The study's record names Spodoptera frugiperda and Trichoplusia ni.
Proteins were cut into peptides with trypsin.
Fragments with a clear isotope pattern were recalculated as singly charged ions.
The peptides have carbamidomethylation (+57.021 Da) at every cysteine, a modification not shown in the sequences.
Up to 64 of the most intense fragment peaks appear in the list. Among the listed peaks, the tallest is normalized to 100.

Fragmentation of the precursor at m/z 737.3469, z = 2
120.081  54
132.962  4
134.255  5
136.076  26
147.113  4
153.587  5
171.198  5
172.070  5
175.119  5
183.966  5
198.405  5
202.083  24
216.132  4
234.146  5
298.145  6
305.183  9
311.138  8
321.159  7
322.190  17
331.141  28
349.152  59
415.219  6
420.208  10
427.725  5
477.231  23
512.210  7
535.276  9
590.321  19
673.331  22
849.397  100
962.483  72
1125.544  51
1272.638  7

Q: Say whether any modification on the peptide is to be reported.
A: Yes: deamidation on N11.

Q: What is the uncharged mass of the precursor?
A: Result 1472.679 Da; calc: (m/z − 1.00728) × 2.

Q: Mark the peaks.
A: y9 at 849.397; y10 at 962.483; b3 at 349.152; Imm-F at 120.081; y11 at 1125.544; b3-18 at 331.141; Imm-Y at 136.076; b2 at 202.083; y5 at 477.231; y6 at 590.321; y4 at 420.208; y3 at 305.183; int FY at 311.138; b4 at 512.210; a3 at 321.159; y2 at 234.146; y2-18 at 216.132; y1 at 147.113

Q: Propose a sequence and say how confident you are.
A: NSFYLGSDIGN(deam)ASK
Probability: 98%

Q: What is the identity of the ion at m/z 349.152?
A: You are looking at b3 at m/z 349.152, which corresponds to the first 3 residues (NSF), charge 1+.

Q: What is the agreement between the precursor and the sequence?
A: The expected m/z is 737.3464, making the error +0.6 ppm.

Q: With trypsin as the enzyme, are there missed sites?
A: There are none.